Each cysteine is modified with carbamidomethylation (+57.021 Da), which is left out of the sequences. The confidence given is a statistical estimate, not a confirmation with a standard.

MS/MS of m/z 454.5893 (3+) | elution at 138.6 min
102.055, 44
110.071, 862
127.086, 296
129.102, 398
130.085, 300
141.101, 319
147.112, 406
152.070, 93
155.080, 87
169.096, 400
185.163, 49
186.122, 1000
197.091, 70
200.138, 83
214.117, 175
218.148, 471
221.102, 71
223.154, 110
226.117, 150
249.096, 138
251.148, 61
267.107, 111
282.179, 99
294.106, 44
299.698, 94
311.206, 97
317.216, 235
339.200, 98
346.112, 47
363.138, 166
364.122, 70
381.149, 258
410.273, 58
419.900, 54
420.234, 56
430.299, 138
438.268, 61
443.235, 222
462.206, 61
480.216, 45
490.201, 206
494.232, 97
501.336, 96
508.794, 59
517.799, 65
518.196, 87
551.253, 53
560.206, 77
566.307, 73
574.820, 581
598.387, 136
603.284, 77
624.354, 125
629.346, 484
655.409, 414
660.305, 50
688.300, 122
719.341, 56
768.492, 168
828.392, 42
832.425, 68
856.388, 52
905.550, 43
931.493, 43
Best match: NVNEHIGPALVAK (prob. 99%)
Chemical formula: C60H100N18O18
Bonds covered: 12 of 12
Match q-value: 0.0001
Precursor neutral mass: 1360.746 Da
Order taken from the database: none
Interpreted peaks:
* 147.112 = y1
* 218.148 = y2
* 317.216 = y3
* 430.299 = y4
* 501.336 = y5
* 598.387 = y6
* 299.698 = y6++
* 655.409 = y7
* 768.492 = y8
* 905.550 = y9
* 517.799 = y10++
* 574.820 = y11++
* 624.354 = y12++
* 214.117 = b2
* 129.102 = y1-H2O
* 130.085 = y1-NH3
* 200.138 = y2-H2O
* 508.794 = y10-H2O++
* 566.307 = y11-NH3++
* 197.091 = b2-NH3
* 186.122 = a2
* 127.086 = GP-CO internal
* 141.101 = PA-CO internal
* 155.080 = GP internal
* 169.096 = PA internal
* 223.154 = HI-CO internal
* 226.117 = GPA internal
* 249.096 = EH-H2O internal
* 251.148 = HI internal
* 267.107 = EH internal
* 282.179 = PAL internal
* 339.200 = IGPA internal
* 363.138 = NEH-H2O internal
* 381.149 = NEH internal
* 480.216 = VNEH internal
* 494.232 = NEHI internal
* 102.055 = E immonium
* 110.071 = H immonium

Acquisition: This one is from Brugia malayi. Sample conditions: material: whole worms; time: adult male; treatment: PNGase F deglycosylation in 18O water; extract: total tryptic peptides (no enrichment). Digestion of the proteins employed trypsin. The instrument was Q Exactive.